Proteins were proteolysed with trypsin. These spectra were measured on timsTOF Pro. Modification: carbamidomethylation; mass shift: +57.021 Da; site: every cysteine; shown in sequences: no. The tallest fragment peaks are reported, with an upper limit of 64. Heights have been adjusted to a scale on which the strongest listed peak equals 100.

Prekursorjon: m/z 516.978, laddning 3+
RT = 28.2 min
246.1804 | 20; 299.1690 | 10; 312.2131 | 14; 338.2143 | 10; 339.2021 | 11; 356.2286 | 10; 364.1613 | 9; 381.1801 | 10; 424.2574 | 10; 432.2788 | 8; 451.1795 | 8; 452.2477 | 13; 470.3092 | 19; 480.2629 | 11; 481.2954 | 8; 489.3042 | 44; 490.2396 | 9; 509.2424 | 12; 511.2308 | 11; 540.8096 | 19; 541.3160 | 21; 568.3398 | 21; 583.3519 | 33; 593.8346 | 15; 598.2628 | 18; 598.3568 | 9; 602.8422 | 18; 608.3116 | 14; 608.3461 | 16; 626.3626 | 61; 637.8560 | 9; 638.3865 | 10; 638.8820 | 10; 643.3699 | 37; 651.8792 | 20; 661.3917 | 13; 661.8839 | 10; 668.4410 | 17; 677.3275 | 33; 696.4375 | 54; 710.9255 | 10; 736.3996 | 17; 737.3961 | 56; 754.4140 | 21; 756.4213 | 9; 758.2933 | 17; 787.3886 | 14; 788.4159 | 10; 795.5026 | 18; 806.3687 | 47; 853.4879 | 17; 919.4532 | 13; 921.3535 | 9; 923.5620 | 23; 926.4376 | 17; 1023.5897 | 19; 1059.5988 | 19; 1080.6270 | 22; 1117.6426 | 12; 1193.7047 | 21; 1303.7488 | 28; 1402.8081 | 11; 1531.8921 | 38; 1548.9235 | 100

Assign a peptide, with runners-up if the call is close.
KVQLGGLVQHGSVVK 99%

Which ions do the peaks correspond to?
| m/z | ion |
|---|---|
| 1548.92 | p |
| 626.36 | y6 |
| 737.40 | y7-NH3 |
| 696.44 | b7 |
| 489.30 | y5 |
| 643.37 | b13-H2O(2+) |
| 583.35 | b6 |
| 1303.75 | b13 |
| 923.56 | b9 |
| 1080.63 | y11 |
| 754.41 | y7 |
| 1193.70 | y12 |
| 541.32 | y11(2+) 13C |
| 246.18 | y2 |
| 540.81 | y11(2+) |
| 1023.59 | y10 |
| 795.50 | b8 |
| 602.84 | b12(2+) |
| 736.40 | y7-H2O |
| 853.49 | y8 |
| 668.44 | a7 |
| 608.35 | y6-H2O |
| 593.83 | b12-H2O(2+) |
| 661.39 | y13(2+) |
| 1117.64 | b11 |
| 339.20 | b3-NH3 |
| 1402.81 | b14 |
| 338.21 | b3-H2O |
| 710.93 | y14(2+) |
| 356.23 | b3 |
| 299.17 | QLG internal |
| 432.28 | y4 |